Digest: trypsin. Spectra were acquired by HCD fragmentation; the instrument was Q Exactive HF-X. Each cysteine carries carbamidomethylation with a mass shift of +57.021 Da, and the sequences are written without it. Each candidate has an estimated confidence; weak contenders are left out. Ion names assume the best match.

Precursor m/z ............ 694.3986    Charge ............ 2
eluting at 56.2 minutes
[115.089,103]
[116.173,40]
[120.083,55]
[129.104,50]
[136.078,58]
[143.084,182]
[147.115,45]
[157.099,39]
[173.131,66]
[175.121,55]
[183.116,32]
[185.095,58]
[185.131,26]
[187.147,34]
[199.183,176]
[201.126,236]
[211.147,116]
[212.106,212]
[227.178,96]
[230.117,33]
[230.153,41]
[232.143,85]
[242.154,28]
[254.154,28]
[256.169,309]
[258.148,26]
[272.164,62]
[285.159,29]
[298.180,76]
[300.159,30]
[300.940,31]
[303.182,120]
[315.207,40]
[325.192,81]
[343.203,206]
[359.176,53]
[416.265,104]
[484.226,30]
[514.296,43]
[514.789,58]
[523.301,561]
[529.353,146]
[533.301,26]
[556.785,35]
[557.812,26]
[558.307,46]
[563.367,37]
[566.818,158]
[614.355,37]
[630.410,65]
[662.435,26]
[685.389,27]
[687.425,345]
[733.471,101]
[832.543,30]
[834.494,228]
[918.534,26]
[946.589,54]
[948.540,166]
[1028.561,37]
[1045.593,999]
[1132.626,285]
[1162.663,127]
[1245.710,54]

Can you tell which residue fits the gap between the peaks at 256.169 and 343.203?
It works out to 87.034, which fits serine (S) (residue mass 87.032).

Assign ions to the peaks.
y1 175.121
y2 232.143
y3 303.182
y4 416.265
y5 529.353
y7 687.425
y8 834.494
y9 948.540
y10 1045.593
y10 2+ 523.301
y11 1132.626
y11 2+ 566.818
y12 1245.710
b2 143.084
b3 256.169
b4 343.203
y10-NH3 1028.561
y10-H2O 2+ 514.296
y10-NH3 2+ 514.789
y11-H2O 2+ 557.812
y11-NH3 2+ 558.307
y12-H2O 2+ 614.355
b4-H2O 325.192
a2 115.089
a4 315.207
parent-H2O 2+ 685.389
internal-SP-CO 157.099
internal-LS-CO 173.131
internal-LS-H2O 183.116
internal-SP 185.095
internal-AL 185.131
internal-LL-CO 199.183
internal-LS 201.126
internal-PN 212.106
internal-LL 227.178
internal-LAG 242.154
internal-ALS-H2O 254.154
internal-ALS 272.164
internal-LSP 298.180
internal-PNF 359.176
imm F 120.083

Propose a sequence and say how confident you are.
AALSPNFGTLLAGR
ID confidence: 99%

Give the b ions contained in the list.
b2, b3 and b4.

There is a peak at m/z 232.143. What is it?
The ion observed at m/z 232.143 is y2. It represents the last 2 residues (GR), charge 1+.

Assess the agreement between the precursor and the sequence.
From the calculated m/z, 694.3883, an error of +14.9 ppm follows.